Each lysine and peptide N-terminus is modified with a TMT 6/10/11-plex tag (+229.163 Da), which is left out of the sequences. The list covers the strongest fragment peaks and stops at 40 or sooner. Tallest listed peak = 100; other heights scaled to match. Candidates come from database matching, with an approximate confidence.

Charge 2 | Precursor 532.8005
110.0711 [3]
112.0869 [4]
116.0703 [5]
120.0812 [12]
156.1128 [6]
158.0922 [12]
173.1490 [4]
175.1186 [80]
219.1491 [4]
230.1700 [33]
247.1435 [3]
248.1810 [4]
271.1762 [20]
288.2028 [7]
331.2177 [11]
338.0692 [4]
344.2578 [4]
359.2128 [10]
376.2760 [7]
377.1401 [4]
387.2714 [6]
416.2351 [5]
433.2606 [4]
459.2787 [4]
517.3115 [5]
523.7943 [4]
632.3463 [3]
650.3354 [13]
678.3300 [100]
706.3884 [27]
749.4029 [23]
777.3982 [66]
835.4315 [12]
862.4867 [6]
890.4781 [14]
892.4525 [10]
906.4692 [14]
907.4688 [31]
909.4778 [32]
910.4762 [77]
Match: EGDFVLR - fairly confident, 85% / anything else - doubtful, 15%
Modifications: only the fixed ones
Formula: C45[13C]4H78N11[15N]O14
Monoisotopic mass: 1063.5865 Da
Precursor mass error: -0.0 ppm
Bonds covered: 5 of 6
Measured neutral mass: 1063.586 Da
Stretches of unproven order: D3-F4
Fragment ions: immonium R-NH3 at 112.0869, immonium F at 120.0812, y1-NH3 at 158.0922, y1 at 175.1186, int. FV-CO at 219.1491, intact tag at 230.1700, int. FV at 247.1435, y2-NH3 at 271.1762, y2 at 288.2028, a1 at 331.2177, b1 at 359.2128, y3 at 387.2714, b2 at 416.2351, y4-NH3 at 517.3115, precursor-H2O++ at 523.7943, y5-NH3 at 632.3463, a4 at 650.3354, b4 at 678.3300, y6 at 706.3884, a5 at 749.4029, b5 at 777.3982, a6 at 862.4867, b6 at 890.4781

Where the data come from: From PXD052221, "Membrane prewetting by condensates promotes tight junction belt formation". Species sampled: Canis lupus familiaris. Experimental condition: strain: MDCK-II. The digesting enzyme was trypsin. The measurements were made on Orbitrap Fusion Lumos.